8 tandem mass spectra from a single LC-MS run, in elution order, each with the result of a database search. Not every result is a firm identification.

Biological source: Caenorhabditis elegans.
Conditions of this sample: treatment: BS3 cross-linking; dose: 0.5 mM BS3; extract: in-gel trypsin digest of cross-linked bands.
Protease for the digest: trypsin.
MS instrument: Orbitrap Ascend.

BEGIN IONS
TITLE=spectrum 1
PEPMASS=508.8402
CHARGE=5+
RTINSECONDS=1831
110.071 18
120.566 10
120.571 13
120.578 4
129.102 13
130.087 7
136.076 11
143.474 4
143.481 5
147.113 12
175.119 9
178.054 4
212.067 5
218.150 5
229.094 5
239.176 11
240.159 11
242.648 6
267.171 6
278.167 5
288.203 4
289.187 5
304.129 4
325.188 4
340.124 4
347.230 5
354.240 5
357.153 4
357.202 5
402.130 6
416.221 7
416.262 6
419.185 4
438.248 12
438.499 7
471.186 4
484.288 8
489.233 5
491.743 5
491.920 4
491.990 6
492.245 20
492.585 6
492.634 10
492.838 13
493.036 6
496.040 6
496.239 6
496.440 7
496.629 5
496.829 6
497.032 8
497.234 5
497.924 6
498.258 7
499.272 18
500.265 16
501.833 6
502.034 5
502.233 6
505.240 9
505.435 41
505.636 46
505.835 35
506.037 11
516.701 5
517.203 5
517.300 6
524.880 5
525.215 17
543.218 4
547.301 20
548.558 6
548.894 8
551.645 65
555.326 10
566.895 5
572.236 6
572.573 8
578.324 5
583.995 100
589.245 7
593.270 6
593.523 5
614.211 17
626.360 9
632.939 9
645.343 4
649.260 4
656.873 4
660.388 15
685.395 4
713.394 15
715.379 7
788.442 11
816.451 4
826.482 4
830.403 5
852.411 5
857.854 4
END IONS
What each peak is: y1 +K = 147.113; y3 +LS = 347.230; y4 +H = 484.288; y4(2+) = 242.648; y5 +A = 555.326; y5(2+) = 278.167; y6 +A = 626.360; y7 +S = 713.394; y7(2+) = 357.202; y8 +L = 826.482; y14(3+) = 497.924; b8(2+) = 525.215; b9(2+) +Q = 589.245; b12(3+) +HEE = 524.880; b13(3+) +A = 548.558; b14(2+) +A = 857.854; b14(3+) = 572.236; y1-18 = 129.102; y1-17 = 130.087; y16-18(2+) = 852.411; b8-17(2+) = 516.701; b10-17(2+) = 649.260; precursor-64(5+) = 496.040; precursor-18(5+) = 505.240; precursor-17(5+) = 505.435; imm H = 110.071; precursor-64(5+) iso1 = 496.239; precursor-64(5+) iso2 = 496.440; y14(3+) iso1 = 498.258; precursor-17(5+) iso1 = 505.636; precursor-17(5+) iso2 = 505.835; precursor-17(5+) iso3 = 506.037; b8-17(2+) iso1 = 517.203; b13(3+) iso1 = 548.894; b14(3+) iso1 = 572.573
Hits:
1. [Acetyl]-KM[Oxidation]EESRDDQHEEAALSAAHLSK: outside chance
2. K[Acetyl]M[Oxidation]EESRDDQHEEAALSAAHLSK: outside chance

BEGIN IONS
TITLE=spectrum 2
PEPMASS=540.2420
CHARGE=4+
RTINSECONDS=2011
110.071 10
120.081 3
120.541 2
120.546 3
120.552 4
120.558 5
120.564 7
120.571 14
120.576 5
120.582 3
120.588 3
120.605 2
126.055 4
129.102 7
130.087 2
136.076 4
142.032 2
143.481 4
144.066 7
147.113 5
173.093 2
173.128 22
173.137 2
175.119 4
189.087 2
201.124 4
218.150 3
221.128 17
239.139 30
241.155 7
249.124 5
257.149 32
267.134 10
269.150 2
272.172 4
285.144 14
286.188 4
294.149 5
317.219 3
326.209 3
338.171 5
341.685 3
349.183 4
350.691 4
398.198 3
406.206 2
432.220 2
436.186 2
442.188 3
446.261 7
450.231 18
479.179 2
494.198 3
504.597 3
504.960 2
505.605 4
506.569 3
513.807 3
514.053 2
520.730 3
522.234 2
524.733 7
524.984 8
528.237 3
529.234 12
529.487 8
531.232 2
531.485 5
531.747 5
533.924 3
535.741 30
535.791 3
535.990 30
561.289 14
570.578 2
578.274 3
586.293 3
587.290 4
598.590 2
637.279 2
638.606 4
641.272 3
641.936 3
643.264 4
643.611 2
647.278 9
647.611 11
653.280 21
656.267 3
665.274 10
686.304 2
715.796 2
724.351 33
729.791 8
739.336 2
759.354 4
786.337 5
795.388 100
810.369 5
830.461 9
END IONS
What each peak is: y1 +R = 175.119; y3 +SS = 349.183; y4 +T = 450.231; y5 +H = 587.290; y5(2+) = 294.149; y6(2+) +I = 350.691; y10(2+) = 586.293; y16(3+) = 653.280; y17(3+) +V = 686.304; b2 +TV = 201.124; b8(2+) = 494.198; b11(2+) +IND = 665.274; b12(2+) +E = 729.791; b13(2+) +I = 786.337; y4-18 = 432.220; y5-18(2+) = 285.144; y6-18(2+) = 341.685; y7-18(2+) = 406.206; b11-18(2+) = 656.267; a2 = 173.128; precursor-18(4+) = 535.741; precursor-17(4+) = 535.990; imm H = 110.071; imm F = 120.081
Hits:
1. TVFQSRDDINDEIHTSSR with a calcium ion in place of two protons (+37.947 Da) (unlocalised): probable

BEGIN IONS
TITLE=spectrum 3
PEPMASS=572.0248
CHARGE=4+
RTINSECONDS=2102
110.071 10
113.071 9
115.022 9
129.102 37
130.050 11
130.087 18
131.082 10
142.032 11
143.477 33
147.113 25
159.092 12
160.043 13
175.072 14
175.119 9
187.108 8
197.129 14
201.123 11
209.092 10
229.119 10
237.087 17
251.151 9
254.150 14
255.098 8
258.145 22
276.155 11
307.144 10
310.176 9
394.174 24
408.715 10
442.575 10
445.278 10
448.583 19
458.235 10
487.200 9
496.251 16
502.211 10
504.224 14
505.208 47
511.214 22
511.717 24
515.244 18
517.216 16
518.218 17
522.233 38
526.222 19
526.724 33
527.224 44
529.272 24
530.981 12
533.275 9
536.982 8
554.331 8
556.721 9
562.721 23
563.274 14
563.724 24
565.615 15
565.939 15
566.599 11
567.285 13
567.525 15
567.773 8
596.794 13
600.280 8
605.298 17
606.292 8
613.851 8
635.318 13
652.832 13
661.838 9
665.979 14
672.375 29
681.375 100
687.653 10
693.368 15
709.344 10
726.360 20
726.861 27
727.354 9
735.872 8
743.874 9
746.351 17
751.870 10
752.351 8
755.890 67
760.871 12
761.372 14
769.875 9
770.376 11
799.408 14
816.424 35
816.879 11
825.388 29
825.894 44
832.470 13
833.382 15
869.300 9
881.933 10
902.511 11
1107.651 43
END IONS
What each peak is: -
Hits: not identified

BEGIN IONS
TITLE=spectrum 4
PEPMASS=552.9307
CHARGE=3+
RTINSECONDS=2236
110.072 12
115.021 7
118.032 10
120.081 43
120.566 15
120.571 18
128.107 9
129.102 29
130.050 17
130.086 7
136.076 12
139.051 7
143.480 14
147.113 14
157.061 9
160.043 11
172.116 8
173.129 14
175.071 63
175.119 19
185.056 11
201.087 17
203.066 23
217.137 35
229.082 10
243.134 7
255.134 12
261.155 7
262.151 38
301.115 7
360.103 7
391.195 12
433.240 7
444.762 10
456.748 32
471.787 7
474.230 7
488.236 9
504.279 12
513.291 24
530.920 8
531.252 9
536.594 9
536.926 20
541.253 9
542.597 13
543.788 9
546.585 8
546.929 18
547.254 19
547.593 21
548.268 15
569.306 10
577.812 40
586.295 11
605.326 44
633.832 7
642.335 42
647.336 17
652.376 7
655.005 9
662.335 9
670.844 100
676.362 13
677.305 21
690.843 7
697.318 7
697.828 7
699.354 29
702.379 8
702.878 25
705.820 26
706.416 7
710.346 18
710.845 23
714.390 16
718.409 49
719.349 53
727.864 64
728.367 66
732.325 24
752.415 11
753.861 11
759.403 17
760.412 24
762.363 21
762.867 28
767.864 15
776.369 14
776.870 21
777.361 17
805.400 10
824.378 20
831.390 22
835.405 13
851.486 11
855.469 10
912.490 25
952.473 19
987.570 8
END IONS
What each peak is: y1 +R = 175.119; y2 +S = 262.151; y3 +E = 391.195; y4 +L = 504.279; y5 +T = 605.326; y6 +L = 718.409; y7 +H[Carbamidomethyl] = 912.490; y7(2+) = 456.748; y8(2+) +I = 513.291; y9(2+) +E = 577.812; y10(2+) +E = 642.335; y11(2+) +G = 670.844; y12(2+) +N = 727.864; b2 +DS = 203.066; y11-17(2+) = 662.335; y12-17(2+) = 719.349; y13-17(2+) = 762.867; b2-18 = 185.056; a2 = 175.071; precursor-18(3+) = 546.929; precursor-17(3+) = 547.254; int(EI) = 243.134; int(NGE) = 301.115; imm H = 110.072; precursor-17(3+) iso1 = 547.593; y12(2+) iso1 = 728.367
Hits:
1. DSNGEEIH[Carbamidomethyl]LTLESR: favoured

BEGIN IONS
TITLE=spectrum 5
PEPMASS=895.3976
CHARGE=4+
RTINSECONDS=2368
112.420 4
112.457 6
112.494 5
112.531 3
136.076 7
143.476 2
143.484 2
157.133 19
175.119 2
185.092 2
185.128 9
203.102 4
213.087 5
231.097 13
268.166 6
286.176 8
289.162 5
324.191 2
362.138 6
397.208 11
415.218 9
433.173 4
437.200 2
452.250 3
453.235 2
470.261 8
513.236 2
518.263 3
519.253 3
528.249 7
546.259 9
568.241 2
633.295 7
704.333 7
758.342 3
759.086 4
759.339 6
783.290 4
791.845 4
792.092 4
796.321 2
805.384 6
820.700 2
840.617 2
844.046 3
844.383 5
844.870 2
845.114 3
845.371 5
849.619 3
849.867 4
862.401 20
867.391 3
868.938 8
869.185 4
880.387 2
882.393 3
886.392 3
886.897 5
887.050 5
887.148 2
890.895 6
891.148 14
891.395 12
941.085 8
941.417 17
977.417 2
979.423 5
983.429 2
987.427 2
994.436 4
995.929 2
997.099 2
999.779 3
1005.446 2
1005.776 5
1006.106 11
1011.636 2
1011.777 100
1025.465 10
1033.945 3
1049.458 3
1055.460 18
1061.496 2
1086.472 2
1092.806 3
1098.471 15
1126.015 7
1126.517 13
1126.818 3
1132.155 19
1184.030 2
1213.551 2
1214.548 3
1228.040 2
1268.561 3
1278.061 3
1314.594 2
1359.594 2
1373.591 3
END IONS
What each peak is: y1 +R = 175.119; y2 +N = 289.162; y4 +TE = 519.253; y5 +N = 633.295; y6 +A = 704.333; y7 +T = 805.384; y8 +G = 862.401; y9 +Y = 1025.465; y9(2+) = 513.236; y10 +T = 1126.517; y11 +S = 1213.551; y12 +T = 1314.594; y19(2+) = 1061.496; y20(2+) +E = 1126.015; y23(3+) +AAD[Cation:Na] = 844.046; y25(3+) +YQ = 941.085; y26(3+) +D = 979.423; y27(3+) +P = 1011.777; y28(3+) +M = 1055.460; y29(3+) +E = 1098.471; y30(3+) +T = 1132.155; b2 +AL = 185.128; b3 +T = 286.176; b4 +E = 415.218; b5 +M = 546.259; b7 +PD = 758.342; b9 +YQ = 1049.458; b18(2+) = 1033.945; y8-18 = 844.383; y8-17 = 845.371; b3-18 = 268.166; b4-18 = 397.208; b5-18 = 528.249; b23-18(2+) = 1268.561; a2 = 157.133; a5 = 518.263; precursor-18(4+) = 890.895; precursor-17(4+) = 891.148; int(PD-28) = 185.092; int(TT) = 203.102; int(PD) = 213.087; int(TE) = 231.097; int(TEM) = 362.138; imm Y = 136.076; precursor-17(4+) iso1 = 891.395; y25(3+) iso1 = 941.417
Hits:
1. ALTEMPDYQAADERPNNQPTTSTYGTANTENR with a sodium ion in place of a proton (+21.982 Da) (unlocalised): probable

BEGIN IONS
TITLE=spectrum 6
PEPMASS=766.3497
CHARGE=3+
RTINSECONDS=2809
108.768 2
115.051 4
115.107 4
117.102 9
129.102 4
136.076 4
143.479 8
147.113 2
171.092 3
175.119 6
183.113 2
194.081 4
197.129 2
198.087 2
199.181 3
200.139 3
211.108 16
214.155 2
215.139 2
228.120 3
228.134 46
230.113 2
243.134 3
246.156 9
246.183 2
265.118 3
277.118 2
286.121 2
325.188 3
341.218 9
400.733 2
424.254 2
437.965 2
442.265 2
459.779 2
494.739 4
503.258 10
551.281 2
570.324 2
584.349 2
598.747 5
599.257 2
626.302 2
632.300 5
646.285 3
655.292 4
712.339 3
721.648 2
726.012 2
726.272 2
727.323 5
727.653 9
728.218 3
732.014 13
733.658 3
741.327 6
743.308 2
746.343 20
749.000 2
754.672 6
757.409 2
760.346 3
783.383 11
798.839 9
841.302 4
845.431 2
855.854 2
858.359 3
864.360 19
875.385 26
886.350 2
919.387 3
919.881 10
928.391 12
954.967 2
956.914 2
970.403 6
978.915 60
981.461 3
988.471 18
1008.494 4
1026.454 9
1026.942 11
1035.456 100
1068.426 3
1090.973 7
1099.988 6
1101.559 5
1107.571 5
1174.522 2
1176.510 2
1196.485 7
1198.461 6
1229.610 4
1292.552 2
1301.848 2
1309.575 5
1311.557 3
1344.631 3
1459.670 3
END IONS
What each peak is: y1 +R = 175.119; y2 +A = 246.156; y4 +QE = 503.258; y5 +E = 632.300; y6 +N = 746.343; y7 +E = 875.385; y8 +L = 988.471; y8(2+) = 494.739; y9 +L = 1101.559; y9(2+) = 551.281; y10 +Q = 1229.610; y11 +D = 1344.631; y12(2+) +D[Cation:Na] = 741.327; y13(2+) +D = 798.839; y14(2+) +M = 864.360; y15(2+) +Q = 928.391; y16(2+) +T = 978.915; y17(2+) +L = 1035.456; b2 +VQ = 228.134; b3 +L = 341.218; b4 +T = 442.265; b5 +Q = 570.324; b9 = 1068.426; b10 +Q = 1196.485; b11 +L = 1309.575; y7-17 = 858.359; y14-17(2+) = 855.854; y15-18(2+) = 919.387; y15-17(2+) = 919.881; y16-17(2+) = 970.403; y17-18(2+) = 1026.454; y17-17(2+) = 1026.942; y18-17(2+) = 1090.973; b2-17 = 211.108; b4-18 = 424.254; b11-17 = 1292.552; a2 = 200.139; precursor-18(3+) = 760.346; int(LT-18) = 197.129; int(LT) = 215.139; int(TQ) = 230.113; int(LE) = 243.134
Hits:
1. VQLTQMDDDQLLENEQEAR + a sodium ion in place of a proton (+21.982 Da) (site open): probable

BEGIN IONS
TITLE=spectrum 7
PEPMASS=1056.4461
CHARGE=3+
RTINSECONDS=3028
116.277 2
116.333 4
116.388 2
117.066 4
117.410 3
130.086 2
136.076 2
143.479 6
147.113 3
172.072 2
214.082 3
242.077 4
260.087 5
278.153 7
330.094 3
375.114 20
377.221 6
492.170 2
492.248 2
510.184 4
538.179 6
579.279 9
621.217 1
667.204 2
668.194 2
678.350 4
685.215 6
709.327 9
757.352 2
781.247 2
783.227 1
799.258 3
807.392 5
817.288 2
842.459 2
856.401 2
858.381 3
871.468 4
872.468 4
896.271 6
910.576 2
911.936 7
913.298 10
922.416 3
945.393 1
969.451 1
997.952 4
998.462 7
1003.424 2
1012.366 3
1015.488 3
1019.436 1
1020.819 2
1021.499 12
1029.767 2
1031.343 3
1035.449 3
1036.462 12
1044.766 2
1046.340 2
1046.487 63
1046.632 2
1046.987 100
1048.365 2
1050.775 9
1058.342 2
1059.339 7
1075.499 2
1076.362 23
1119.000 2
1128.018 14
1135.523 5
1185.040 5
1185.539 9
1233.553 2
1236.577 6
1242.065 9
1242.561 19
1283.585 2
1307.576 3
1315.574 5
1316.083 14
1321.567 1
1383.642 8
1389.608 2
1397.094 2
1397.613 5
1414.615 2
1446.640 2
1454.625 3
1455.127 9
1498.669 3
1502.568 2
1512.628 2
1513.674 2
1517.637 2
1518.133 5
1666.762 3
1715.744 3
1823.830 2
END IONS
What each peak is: y1 +K = 147.113; y2 +M = 278.153; y3 +V = 377.221; y4 +D = 492.248; y5 +S = 579.279; y6 +V = 678.350; y7 +E = 807.392; y8 +D = 922.416; y9 +N = 1036.462; y10 +V = 1135.523; y11 +T = 1236.577; y12 +F = 1383.642; y13 +D = 1498.669; y15 +PA = 1666.762; y16(2+) +R = 911.936; y17(2+) +D = 969.451; y18(2+) +G = 997.952; y19(2+) +P = 1046.487; y20(2+) +Y = 1128.018; y21(2+) +N = 1185.040; y22(2+) +N = 1242.065; y23(2+) +M[Oxidation] = 1315.574; y25(2+) +DY = 1454.625; b2 +[Carbamidomethyl]-SD = 260.087; b3 +D = 375.114; b4 +Y = 538.179; b5 +M[Oxidation] = 685.215; b6 +N = 799.258; b7 +N = 913.298; b8 +Y = 1076.362; y1-17 = 130.086; y9-17 = 1019.436; y22-17(2+) = 1233.553; y23-64(2+) = 1283.585; b2-18 = 242.077; b5-64 = 621.217; b5-18 = 667.204; b6-18 = 781.247; b7-17 = 896.271; b8-64 = 1012.366; b8-18 = 1058.342; b8-17 = 1059.339; a1 = 117.066; a4 = 510.184; a8 = 1048.365; precursor-17(3+) = 1050.775; imm Y = 136.076; y18(2+) iso1 = 998.462; y19(2+) iso1 = 1046.987; y21(2+) iso1 = 1185.539; y22(2+) iso1 = 1242.561; y23(2+) iso1 = 1316.083; y25(2+) iso1 = 1455.127
Hits:
1. [Carbamidomethyl]-SDDYM[Oxidation]NNYPGDRPADFTVNDEVSDVMK: favoured
2. SD[Carbamidomethyl]DYM[Oxidation]NNYPGDRPADFTVNDEVSDVMK: outside chance

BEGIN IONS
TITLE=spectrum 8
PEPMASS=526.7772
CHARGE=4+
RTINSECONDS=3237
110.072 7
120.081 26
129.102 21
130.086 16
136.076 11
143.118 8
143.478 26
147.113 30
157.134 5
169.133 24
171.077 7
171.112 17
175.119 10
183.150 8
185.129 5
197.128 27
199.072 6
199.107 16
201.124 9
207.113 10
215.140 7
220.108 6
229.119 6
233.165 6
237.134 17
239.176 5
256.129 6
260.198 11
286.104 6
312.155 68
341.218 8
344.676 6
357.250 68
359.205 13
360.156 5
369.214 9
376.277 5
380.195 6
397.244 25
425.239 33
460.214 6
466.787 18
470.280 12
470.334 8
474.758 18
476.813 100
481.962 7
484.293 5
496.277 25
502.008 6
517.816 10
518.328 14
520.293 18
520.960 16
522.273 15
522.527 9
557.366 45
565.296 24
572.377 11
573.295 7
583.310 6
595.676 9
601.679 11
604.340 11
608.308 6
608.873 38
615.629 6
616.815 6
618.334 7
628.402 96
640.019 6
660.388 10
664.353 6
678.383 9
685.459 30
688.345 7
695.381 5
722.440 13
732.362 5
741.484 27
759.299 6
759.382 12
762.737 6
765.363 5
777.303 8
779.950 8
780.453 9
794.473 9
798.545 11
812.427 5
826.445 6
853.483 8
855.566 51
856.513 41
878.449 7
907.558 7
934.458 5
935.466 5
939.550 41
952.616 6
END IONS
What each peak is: y1 +R = 175.119; y3 +PS = 359.205; y6 +LS[Dehydrated]M[Oxidation] = 688.345; y6(2+) = 344.676; y7 +A = 759.382; y7(2+) = 380.195; y18(4+) = 502.008; b2 +VH = 237.134; b8(2+) = 460.214; b10(2+) +LL = 573.295; b11(2+) +S = 616.815; y7-64 = 695.381; b12-18(2+) = 664.353; precursor-18(4+) = 522.273; imm H = 110.072; precursor-18(4+) iso1 = 522.527
Hits:
1. VHINGC[Carbamidomethyl]HTLLSLALS[Dehydrated]M[Oxidation]PSR: uncertain